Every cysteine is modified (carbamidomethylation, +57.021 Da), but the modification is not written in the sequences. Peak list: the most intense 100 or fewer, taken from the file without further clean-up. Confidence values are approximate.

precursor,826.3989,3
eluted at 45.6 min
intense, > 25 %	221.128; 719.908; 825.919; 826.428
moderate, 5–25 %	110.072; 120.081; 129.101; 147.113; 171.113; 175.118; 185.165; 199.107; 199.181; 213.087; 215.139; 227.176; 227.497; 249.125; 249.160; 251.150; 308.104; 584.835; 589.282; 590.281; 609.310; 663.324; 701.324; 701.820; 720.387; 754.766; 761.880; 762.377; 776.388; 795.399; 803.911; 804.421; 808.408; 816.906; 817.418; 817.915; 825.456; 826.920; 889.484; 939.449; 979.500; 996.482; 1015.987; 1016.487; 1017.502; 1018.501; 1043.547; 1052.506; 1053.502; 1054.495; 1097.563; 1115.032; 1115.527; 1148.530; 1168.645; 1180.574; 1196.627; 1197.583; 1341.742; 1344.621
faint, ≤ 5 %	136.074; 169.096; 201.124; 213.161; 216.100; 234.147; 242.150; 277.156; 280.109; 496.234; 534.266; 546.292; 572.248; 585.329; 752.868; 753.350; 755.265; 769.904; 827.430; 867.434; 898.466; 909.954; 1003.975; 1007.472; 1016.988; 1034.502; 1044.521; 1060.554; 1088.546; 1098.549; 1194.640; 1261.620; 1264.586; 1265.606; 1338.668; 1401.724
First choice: TFPTPDGQGHTSYAQLLEQCVK (high)
Modified residues: only the fixed ones
Chemical formula: C108H165N29O36S
Theoretical neutral mass: 2476.1693 Da
Error: +2.3 ppm
Bond coverage: 10 of 21
Protein match: Epiplakin 1 (EPPK1, A0A3Q1LMV9)
Organism: Bos taurus
Neutral mass: 2476.175 Da
Fragment matches: 147.113 y1, 534.266 y4, 663.324 y5, 776.388 y6, 889.484 y7, 1338.668 y11, 817.418 y14++, 909.954 y16++, 1015.987 y18++, 1115.032 y20++, 249.125 b2, 129.101 y1-H2O, 808.408 y14-H2O++, 1007.472 y18-NH3++, 221.128 a2, 110.072 imm(H), 120.081 imm(F), 136.074 imm(Y), 817.915 y14++ M+1, 1016.487 y18++ M+1, 1016.988 y18++ M+2, 1115.527 y20++ M+1

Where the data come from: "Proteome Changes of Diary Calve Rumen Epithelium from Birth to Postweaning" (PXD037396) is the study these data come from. The sample material stems from Bos taurus. Cleaved with trypsin. Data were collected with HCD fragmentation on Q Exactive HF.